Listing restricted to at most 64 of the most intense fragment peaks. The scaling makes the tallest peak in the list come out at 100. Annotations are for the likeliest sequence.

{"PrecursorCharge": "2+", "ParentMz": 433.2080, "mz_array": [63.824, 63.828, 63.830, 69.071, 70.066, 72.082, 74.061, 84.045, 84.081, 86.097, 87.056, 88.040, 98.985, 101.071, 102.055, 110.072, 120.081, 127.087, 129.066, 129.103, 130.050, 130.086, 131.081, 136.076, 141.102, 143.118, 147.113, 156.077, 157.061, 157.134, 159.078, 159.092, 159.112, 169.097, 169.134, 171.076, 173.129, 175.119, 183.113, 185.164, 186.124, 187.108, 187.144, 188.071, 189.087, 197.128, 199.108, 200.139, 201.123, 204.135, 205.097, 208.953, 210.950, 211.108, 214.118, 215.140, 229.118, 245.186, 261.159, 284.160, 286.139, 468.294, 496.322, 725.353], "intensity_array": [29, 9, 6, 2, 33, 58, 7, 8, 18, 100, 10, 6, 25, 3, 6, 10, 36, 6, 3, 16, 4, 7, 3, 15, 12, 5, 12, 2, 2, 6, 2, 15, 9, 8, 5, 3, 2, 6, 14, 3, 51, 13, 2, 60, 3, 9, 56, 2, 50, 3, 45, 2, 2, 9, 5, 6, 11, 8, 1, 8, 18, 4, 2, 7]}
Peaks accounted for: 205.097 y1 +W, 199.108 b2 +TP, 286.139 b3 +S, 74.061 a1, 70.066 imm P, 86.097 imm L/I, 88.040 imm D, 120.081 imm F, 159.092 imm W
Best candidate: TPSLFDW (55%)
Measured neutral mass: 864.401 Da

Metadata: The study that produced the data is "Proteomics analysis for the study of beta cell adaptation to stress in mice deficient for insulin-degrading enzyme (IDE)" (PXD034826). Source species: Mus musculus. Recorded for this sample: strain: NOD; material: pancreatic islets. Protease: trypsin. Instrument of acquisition: timsTOF. Fragments with a clear isotope pattern were recalculated as singly charged ions.